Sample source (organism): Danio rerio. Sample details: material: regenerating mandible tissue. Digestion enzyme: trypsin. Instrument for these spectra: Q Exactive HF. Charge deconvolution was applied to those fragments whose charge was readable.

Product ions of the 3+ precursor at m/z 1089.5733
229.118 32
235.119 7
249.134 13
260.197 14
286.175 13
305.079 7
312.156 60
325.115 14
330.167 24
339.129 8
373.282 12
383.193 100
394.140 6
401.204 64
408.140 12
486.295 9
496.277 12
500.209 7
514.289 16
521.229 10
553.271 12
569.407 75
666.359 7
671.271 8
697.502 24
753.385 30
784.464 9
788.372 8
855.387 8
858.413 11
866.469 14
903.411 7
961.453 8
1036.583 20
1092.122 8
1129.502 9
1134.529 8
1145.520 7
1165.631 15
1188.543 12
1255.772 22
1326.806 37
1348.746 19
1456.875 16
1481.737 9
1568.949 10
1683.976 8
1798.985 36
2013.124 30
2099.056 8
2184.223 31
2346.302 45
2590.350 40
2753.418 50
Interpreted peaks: 229.118 is b2; 260.197 is y2; 286.175 is internal LTA; 312.156 is b3-18; 330.167 is b3; 373.282 is y3; 383.193 is b4-18; 401.204 is b4; 408.140 is internal YED; 486.295 is a5; 496.277 is b5-18; 514.289 is b5; 569.407 is y5; 697.502 is y6; 903.411 is b8-18; 1092.122 is y20^2; 1255.772 is y11; 1326.806 is y12; 1568.949 is y14; 1683.976 is y15; 1798.985 is y16; 2013.124 is y18; 2346.302 is y21; 2590.350 is y23; 2753.418 is y24
Candidate sequences:
- DLTALYEDYGITLDDLEASLMNLKPVLLK (very high)
Monoisotopic mass: 3265.7043 Da
Explained intensity: 69%
Bond coverage: 17 of 28
From protein: Apolipoprotein Bb, tandem duplicate 1 isoform X1 (apobb.1, A0A8M2B7H0)